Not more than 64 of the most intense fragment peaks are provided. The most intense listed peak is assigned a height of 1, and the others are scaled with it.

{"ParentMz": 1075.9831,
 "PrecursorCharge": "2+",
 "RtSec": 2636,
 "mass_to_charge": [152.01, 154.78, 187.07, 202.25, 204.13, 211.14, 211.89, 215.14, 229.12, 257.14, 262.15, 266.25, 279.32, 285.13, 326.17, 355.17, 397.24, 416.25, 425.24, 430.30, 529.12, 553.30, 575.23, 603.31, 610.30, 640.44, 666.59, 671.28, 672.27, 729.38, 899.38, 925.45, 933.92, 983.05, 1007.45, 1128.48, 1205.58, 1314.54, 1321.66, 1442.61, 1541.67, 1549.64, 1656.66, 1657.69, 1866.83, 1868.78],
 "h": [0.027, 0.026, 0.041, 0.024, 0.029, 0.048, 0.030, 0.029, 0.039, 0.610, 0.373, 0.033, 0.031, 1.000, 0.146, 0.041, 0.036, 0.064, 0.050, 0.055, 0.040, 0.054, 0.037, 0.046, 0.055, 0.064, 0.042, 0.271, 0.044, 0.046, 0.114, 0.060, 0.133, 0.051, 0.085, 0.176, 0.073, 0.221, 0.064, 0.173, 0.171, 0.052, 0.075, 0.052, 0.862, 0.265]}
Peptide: HFPLDVQWNDLDYMDSR (99%)
Modifications: none
Formula: C96H135N25O30S
Monoisotopic mass: 2149.9527 Da
Bonds covered: 9 of 16
From protein: Lysosomal alpha-glucosidase (GAA, P10253)
Residues: 395-411
Precursor neutral mass: 2149.952 Da
Stretches of unproven order: P3-D5, N9-D10, L11-D12, Y13-D15, S16-R17
Annotated peaks: 262.15 [y2+], 671.28 [y5+], 899.38 [y7+], 1128.48 [y9+], 1314.54 [y10+], 1442.61 [y11+], 1541.67 [y12+], 1866.83 [y15+], 933.92 [y15++], 1007.45 [y16++], 285.13 [b2+], 610.30 [b5+], 257.14 [a2+], 211.14 [PL internal], 229.12 [LD internal], 326.17 [PLD internal], 553.30 [PLDVQ internal]

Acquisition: Species: Homo sapiens. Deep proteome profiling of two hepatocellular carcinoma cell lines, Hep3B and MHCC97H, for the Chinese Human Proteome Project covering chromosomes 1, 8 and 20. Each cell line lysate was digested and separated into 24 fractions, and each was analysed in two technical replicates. Conditions of this sample: run type: fraction series; strain: Hep3B; material: cells; health: hepatocellular carcinoma; method: Q Exactive, data-dependent LC-MS/MS; fraction: fraction 8. The peptide ions were fragmented by HCD.